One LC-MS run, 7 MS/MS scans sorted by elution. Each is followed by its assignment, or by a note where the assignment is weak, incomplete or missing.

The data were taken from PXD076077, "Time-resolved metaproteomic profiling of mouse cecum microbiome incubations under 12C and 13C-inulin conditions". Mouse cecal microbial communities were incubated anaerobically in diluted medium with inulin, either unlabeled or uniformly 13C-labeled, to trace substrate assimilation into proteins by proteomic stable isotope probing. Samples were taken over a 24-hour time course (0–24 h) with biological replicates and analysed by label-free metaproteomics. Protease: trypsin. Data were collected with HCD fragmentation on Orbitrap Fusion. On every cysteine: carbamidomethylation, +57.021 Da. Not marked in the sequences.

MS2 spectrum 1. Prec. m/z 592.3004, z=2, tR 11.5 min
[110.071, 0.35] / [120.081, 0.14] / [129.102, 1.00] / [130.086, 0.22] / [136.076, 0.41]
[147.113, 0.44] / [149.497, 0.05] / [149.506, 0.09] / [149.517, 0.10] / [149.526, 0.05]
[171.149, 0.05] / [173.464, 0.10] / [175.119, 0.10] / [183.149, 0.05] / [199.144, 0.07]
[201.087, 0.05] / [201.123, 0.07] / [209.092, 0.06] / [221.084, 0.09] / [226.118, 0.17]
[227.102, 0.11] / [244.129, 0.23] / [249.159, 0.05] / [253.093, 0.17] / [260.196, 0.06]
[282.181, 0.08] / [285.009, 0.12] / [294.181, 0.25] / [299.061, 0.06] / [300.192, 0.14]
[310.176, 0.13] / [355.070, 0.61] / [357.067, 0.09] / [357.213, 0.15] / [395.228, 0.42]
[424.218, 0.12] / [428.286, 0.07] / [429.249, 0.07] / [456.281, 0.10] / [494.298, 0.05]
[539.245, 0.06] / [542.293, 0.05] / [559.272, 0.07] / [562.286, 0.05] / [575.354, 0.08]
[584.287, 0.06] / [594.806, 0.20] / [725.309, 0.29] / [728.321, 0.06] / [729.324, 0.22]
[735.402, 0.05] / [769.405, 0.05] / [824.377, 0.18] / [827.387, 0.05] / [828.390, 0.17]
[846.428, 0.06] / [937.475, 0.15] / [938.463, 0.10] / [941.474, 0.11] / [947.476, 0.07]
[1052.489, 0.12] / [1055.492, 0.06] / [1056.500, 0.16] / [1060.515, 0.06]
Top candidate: KDIVGEDNYK at M+3
Probability correct: 99%
Runners-up: -
What each peak is: 147.11 is y1 | 310.18 is y2 | 424.22 is y3 | 539.25 is y4 | 725.31 is y6 | 824.38 is y7 | 1052.49 is y9 | 244.13 is b2 | 357.21 is b3 | 456.28 is b4 | 129.10 is y1-H2O | 130.09 is y1-NH3 | 226.12 is b2-H2O | 227.10 is b2-NH3 | 428.29 is a4 | 136.08 is imm. Y

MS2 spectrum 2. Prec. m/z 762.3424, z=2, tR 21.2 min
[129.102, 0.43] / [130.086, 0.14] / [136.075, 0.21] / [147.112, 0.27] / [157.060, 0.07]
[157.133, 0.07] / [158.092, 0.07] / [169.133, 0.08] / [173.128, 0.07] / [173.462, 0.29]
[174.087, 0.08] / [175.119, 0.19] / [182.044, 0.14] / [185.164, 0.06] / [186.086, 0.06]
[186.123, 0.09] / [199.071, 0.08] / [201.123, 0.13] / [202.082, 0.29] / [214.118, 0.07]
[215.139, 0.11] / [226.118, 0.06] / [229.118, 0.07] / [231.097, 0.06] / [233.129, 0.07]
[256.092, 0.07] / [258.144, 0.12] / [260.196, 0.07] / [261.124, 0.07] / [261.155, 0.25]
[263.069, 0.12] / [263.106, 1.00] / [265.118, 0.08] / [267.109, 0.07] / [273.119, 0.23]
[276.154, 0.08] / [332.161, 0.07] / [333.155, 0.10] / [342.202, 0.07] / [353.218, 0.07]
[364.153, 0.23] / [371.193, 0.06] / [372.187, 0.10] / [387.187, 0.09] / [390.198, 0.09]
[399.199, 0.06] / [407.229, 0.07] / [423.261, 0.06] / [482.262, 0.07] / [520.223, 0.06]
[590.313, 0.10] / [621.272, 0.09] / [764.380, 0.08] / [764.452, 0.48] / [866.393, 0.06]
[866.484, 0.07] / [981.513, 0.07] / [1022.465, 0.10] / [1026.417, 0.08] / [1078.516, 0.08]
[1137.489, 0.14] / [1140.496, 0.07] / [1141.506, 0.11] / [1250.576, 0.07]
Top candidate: NSAIDSSNLTDEEK at M+1
Probability correct: 90%
Runners-up: -
What each peak is: 147.11 is y1 | 276.15 is y2 | 520.22 is y4 | 621.27 is y5 | 1022.47 is y9 | 1137.49 is y10 | 1250.58 is y11 | 202.08 is b2 | 273.12 is b3 | 129.10 is y1-H2O | 130.09 is y1-NH3 | 258.14 is y2-H2O | 387.19 is y3-H2O | 256.09 is b3-NH3 | 174.09 is a2

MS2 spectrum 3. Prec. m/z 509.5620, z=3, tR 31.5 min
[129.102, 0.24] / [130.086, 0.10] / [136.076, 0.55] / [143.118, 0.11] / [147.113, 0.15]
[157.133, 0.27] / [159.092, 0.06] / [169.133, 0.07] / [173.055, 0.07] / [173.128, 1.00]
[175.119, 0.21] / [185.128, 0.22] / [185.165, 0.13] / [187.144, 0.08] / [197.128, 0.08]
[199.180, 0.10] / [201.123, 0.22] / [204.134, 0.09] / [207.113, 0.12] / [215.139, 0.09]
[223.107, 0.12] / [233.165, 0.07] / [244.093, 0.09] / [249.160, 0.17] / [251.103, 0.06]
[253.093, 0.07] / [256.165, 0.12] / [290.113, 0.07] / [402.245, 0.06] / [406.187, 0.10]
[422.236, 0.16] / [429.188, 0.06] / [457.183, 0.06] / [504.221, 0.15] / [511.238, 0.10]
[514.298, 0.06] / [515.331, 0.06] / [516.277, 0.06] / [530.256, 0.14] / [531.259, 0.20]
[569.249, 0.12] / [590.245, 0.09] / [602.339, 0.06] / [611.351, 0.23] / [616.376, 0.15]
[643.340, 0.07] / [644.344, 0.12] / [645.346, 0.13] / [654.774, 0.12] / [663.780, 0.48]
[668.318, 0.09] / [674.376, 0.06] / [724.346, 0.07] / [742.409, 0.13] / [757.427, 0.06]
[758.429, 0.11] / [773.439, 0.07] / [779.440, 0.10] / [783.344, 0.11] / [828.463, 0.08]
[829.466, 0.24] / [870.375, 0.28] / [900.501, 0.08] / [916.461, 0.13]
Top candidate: SIFGDHSDVYACR
Probability correct: 99%
Runners-up: -
What each peak is: 175.12 is y1 | 406.19 is y3 | 569.25 is y4 | 668.32 is y5 | 783.34 is y6 | 870.38 is y7 | 504.22 is y8++ | 590.25 is y10++ | 663.78 is y11++ | 201.12 is b2 | 654.77 is y11-H2O++ | 173.13 is a2 | 457.18 is int. FGDH | 136.08 is imm. Y

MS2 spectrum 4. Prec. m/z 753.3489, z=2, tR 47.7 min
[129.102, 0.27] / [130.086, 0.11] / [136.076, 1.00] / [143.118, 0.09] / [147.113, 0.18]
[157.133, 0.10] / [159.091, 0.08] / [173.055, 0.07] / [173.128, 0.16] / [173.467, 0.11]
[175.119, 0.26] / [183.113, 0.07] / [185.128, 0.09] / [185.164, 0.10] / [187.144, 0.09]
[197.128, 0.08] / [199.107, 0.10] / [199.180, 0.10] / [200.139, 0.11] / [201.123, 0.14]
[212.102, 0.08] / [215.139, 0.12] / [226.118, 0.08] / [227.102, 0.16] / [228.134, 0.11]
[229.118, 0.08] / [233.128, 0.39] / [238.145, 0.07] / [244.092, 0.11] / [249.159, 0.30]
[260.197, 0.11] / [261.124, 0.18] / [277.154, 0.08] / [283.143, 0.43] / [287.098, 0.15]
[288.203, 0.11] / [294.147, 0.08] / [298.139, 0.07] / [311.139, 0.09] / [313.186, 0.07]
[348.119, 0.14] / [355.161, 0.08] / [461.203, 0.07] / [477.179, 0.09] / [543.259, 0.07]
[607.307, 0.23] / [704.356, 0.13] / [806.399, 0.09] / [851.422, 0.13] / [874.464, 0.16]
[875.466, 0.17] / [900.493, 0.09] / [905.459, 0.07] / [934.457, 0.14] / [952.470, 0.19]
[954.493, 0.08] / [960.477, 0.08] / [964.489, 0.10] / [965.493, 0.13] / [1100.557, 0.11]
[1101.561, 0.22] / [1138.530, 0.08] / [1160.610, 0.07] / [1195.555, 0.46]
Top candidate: unknown

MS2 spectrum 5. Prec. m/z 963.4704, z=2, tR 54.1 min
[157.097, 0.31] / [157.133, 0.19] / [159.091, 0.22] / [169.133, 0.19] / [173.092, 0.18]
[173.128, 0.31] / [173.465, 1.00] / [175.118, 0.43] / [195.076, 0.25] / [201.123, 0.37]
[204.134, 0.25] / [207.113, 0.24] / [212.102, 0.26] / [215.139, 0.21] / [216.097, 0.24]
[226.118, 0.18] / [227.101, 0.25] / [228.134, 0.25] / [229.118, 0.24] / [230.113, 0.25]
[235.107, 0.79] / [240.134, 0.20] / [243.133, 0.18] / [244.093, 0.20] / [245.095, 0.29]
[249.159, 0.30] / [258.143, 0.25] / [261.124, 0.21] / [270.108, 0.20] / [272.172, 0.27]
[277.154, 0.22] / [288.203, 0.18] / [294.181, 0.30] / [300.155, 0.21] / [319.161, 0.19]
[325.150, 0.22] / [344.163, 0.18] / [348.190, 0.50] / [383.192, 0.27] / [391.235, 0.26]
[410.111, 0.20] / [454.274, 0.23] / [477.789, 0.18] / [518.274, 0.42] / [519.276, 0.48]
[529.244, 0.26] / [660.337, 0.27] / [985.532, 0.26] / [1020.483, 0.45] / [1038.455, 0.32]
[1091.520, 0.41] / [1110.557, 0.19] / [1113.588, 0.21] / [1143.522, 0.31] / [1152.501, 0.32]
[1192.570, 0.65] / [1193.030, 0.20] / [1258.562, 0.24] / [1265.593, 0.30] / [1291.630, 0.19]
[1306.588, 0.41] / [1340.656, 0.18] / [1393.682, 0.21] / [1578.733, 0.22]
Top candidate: no reliable match

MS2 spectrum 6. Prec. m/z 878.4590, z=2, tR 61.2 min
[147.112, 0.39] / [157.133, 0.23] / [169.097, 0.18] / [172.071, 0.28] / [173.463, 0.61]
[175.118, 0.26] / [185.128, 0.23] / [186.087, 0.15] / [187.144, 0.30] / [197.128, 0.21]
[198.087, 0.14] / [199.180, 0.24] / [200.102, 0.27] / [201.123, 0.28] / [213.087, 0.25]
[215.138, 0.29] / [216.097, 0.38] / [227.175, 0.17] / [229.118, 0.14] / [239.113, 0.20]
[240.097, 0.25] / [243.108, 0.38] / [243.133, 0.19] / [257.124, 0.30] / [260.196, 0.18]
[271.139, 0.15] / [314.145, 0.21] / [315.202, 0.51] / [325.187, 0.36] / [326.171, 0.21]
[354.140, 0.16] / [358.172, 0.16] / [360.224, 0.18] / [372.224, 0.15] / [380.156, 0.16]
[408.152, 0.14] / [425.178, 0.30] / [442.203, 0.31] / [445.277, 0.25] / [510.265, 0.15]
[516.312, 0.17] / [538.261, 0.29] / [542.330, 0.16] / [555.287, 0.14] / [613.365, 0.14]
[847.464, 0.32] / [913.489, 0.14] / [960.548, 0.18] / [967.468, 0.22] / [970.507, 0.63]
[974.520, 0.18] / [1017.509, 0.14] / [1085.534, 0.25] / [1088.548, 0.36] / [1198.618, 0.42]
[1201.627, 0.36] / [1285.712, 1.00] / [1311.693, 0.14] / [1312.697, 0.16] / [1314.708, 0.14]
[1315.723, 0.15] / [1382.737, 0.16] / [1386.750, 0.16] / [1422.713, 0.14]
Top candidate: GNAQAILDGPWNAANIK at M+3
Probability correct: 99%
Runners-up: -
What each peak is: 147.11 is y1 | 260.20 is y2 | 445.28 is y4 | 516.31 is y5 | 913.49 is y8 | 970.51 is y9 | 1085.53 is y10 | 1198.62 is y11 | 1311.69 is y12 | 1382.74 is y13 | 172.07 is b2 | 243.11 is b3 | 442.20 is b5 | 555.29 is b6 | 354.14 is b4-NH3 | 425.18 is b5-NH3 | 538.26 is b6-NH3 | 257.12 is int. NAA | 271.14 is int. AQA | 314.15 is int. NAQ | 1312.70 is y12 13C

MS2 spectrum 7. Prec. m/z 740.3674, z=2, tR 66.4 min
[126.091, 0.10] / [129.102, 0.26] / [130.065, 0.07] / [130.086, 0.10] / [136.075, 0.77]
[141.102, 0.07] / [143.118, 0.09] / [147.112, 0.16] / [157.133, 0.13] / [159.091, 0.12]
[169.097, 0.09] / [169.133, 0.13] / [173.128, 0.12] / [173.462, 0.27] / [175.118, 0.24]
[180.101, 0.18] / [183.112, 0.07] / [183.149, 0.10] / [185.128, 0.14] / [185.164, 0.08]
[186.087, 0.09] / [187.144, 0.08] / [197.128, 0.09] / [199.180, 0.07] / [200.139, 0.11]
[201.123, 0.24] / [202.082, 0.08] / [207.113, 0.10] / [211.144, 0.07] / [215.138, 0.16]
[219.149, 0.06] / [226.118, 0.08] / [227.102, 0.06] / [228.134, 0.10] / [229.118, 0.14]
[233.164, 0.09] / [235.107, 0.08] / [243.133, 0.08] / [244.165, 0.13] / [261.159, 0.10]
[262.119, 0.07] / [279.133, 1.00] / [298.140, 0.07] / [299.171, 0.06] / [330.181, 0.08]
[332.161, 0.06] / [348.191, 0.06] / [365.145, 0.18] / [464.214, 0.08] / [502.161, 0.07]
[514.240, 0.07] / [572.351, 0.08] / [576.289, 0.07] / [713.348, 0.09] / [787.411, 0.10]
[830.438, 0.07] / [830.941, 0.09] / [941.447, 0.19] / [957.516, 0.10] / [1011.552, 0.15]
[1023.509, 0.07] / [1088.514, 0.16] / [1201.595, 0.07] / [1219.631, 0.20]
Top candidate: TFHQLENAFLPY
Probability correct: 65%
Runners-up: -
What each peak is: 279.13 is y2 | 514.24 is b4 | 941.45 is b8 | 1088.51 is b9 | 1201.60 is b10 | 136.08 is imm. Y